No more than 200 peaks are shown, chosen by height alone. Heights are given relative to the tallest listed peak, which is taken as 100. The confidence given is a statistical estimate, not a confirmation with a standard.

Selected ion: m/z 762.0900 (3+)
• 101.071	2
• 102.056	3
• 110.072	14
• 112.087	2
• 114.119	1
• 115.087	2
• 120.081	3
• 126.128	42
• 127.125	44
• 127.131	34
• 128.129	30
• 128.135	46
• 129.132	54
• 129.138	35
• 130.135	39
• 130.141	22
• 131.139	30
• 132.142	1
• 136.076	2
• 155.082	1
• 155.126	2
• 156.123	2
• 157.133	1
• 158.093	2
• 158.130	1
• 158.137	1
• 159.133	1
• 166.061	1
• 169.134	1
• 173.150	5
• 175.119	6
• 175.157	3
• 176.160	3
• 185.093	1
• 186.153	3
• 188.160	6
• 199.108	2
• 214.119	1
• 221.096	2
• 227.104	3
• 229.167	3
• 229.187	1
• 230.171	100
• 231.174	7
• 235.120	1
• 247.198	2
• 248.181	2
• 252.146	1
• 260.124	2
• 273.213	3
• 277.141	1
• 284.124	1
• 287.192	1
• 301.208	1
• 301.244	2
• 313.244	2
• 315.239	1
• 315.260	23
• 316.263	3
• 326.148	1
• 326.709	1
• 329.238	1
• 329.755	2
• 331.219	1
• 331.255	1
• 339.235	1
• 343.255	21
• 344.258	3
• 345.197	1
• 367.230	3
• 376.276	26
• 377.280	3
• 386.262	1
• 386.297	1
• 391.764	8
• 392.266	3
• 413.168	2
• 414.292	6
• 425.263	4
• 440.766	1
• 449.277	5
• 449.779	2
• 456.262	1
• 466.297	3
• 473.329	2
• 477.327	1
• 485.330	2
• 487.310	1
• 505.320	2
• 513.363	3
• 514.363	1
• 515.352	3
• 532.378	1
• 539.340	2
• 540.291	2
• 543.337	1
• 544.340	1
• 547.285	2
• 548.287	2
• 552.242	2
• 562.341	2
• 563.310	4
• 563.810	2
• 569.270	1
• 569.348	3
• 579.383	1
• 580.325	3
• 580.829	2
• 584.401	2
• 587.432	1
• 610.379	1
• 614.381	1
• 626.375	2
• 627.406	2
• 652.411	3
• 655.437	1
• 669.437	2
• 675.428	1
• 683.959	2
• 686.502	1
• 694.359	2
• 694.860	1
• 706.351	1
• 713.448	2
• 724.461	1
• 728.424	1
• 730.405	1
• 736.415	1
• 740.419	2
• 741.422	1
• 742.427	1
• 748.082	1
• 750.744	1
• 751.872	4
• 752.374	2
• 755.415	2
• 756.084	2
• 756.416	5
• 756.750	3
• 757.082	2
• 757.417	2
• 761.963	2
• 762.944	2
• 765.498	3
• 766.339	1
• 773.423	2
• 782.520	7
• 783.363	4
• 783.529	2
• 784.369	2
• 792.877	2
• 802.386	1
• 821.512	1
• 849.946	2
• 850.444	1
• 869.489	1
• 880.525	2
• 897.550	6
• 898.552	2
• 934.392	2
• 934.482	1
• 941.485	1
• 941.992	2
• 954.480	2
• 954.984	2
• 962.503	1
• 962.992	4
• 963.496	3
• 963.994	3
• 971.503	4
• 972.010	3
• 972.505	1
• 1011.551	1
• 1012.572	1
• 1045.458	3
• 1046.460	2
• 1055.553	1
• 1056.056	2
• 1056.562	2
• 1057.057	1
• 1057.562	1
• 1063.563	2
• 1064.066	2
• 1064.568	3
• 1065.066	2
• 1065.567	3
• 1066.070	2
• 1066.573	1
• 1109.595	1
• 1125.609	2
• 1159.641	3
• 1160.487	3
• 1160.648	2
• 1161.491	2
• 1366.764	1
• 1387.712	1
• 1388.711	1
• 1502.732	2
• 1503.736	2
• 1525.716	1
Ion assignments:
Imm-E: 102.056
Imm-H: 110.072
Imm-R-NH3: 112.087
Imm-F: 120.081
reporter ion: 126.128
reporter ion: 127.125
reporter ion: 127.131
reporter ion: 128.129
reporter ion: 128.135
reporter ion: 129.132
reporter ion: 129.138
reporter ion: 130.135
reporter ion: 130.141
reporter ion: 131.139
reporter ion isotope: 132.142
internal PE-CO: 199.108
internal PE: 227.104
cleaved tag: 230.171
cleaved tag isotope: 231.174
internal PEG: 284.124
a1: 315.260
a1 isotope: 316.263
y3-NH3²⁺: 326.709
b1: 343.255
b1 isotope: 344.258
y1: 376.276
y1 isotope: 377.280
y4²⁺: 391.764
y4²⁺ isotope: 392.266
internal PEGE: 413.168
y5-NH3²⁺: 440.766
y5²⁺: 449.277
y5²⁺ isotope: 449.779
b6²⁺: 456.262
y2-NH3: 515.352
y2: 532.378
b8²⁺: 563.310
b8²⁺ isotope: 563.810
internal PEGER: 569.270
b3: 569.348
y7²⁺: 580.325
y7²⁺ isotope: 580.829
b4: 626.375
y3-NH3: 652.411
y3: 669.437
b10²⁺: 694.359
b10²⁺ isotope: 694.860
b11²⁺: 751.872
b11²⁺ isotope: 752.374
b5: 755.415
p-H2O³⁺: 756.084
p-NH3³⁺: 756.416
p-NH3³⁺ isotope: 756.750
p-NH3³⁺ 2nd isotope: 757.082
p-NH3³⁺ 3rd isotope: 757.417
y4-NH3: 765.498
y4: 782.520
y4 isotope: 783.529
y12-NH3²⁺: 849.946
y12-NH3²⁺ isotope: 850.444
y5-NH3: 880.525
y5: 897.550
y5 isotope: 898.552
y14-H2O²⁺: 962.503
y14-NH3²⁺: 962.992
y14-NH3²⁺ isotope: 963.496
y14-NH3²⁺ 2nd isotope: 963.994
y14²⁺: 971.503
y14²⁺ isotope: 972.010
y14²⁺ 2nd isotope: 972.505
y6: 1012.572
b8: 1125.609
y7: 1159.641
y7 isotope: 1160.648
b10: 1387.712
b10 isotope: 1388.711
b11: 1502.732
b11 isotope: 1503.736
Suggested sequence: (tmt)-IPEGERVDFDDIHRK(tmt)
Est. probability: 99%
Could also be: n/a
Mods: a TMT 6/10/11-plex tag on the N-terminus and a TMT 6/10/11-plex tag on K15
Chemical formula: C95[13C]8H164N26[15N]2O30
Theoretical neutral mass: 2283.2377 Da
Intensity explained: 77%
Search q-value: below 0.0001
Protein: Troponin T, slow skeletal muscle (Tnnt1, O88346)
Residues: 55-69
Measured neutral mass: 2283.248 Da
Order taken from the database: P2-E3, V7-D8

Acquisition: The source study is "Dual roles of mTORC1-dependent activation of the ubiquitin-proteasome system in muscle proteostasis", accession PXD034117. Sampled organism(s): Mus musculus. Experimental condition: material: skeletal muscle. Enzyme: trypsin. Acquisition was done on Q Exactive HF.